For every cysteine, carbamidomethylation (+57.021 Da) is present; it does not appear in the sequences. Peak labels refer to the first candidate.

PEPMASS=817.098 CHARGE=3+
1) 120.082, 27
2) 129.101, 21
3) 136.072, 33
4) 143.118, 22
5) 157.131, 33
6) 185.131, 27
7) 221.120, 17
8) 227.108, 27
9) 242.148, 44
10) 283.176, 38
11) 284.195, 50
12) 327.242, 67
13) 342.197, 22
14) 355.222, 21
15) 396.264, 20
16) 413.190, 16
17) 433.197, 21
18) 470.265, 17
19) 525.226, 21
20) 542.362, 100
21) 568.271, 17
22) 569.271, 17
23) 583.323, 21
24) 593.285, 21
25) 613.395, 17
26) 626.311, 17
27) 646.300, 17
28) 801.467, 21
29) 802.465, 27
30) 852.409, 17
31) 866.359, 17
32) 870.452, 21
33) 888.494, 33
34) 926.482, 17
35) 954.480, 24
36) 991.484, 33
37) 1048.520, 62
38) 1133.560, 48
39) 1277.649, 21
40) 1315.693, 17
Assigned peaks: y5 (542.362); y6 (613.395); y8 (801.467); y9 (888.494); y18 2+ (991.484); b2 (185.131); b3 (242.148); b18 2+ (954.480); y1-H2O (129.101); b12-H2O (1315.693); a2 (157.131); internal PGK (283.176); internal LGI (284.195); F immonium (120.082)
Match: ALGIIDLFSDKCDLSGMAPGKLK
Reliability: fairly confident
Elemental formula: C108H181N27O33S2
Share of listed intensity explained: 43%
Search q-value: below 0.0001

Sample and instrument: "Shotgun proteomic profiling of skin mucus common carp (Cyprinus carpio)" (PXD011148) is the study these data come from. Sample origin: Cyprinus carpio. Sample conditions: material: skin mucus; treatment: Ichthyophthirius multifiliis exposure by cohabitation; time: 9 days post-exposure; group: exposed 9 days. Proteins were subjected to digestion with trypsin. The peptides were measured on TripleTOF 5600.